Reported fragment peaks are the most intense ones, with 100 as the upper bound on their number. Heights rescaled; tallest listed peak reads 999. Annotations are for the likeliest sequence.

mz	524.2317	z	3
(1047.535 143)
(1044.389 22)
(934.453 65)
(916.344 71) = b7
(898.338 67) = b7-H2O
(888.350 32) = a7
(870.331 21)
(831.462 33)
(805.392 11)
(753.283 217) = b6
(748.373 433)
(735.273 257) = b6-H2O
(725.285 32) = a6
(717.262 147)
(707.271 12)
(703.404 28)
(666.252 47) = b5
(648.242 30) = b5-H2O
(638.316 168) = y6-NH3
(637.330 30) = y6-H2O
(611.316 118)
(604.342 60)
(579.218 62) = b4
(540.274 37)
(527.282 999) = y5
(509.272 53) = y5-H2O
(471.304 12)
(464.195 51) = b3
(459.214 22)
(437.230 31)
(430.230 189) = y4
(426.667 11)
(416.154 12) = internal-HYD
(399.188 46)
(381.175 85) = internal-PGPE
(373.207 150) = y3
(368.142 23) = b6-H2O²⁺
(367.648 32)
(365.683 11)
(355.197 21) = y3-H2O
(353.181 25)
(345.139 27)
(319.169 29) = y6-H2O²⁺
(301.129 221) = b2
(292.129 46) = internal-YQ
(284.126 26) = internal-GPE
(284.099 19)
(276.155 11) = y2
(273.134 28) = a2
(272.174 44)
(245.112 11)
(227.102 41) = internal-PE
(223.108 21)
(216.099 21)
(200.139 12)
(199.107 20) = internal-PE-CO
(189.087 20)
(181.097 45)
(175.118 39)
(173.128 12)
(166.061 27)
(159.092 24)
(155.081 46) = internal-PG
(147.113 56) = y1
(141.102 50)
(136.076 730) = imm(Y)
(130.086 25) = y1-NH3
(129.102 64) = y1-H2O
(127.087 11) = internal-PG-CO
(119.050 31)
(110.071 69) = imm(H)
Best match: YHYDSSYQPGPEK
How sure: 99%
Modifications: none; Molecular formula: C71H95N17O24; Calculated mass: 1569.6736 Da; Mass error: -0.2 ppm; Backbone bonds with an ion: 11 of 12

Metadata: The sample was obtained from Arabidopsis thaliana. Experimental condition: strain: Col-0; material: root; treatment: biotin 150 µM, 1 h; extract: streptavidin pull-down of biotinylated proteins. Digest: trypsin. The instrument used was Q Exactive HF. Note that fragments of known charge are reported as if singly charged.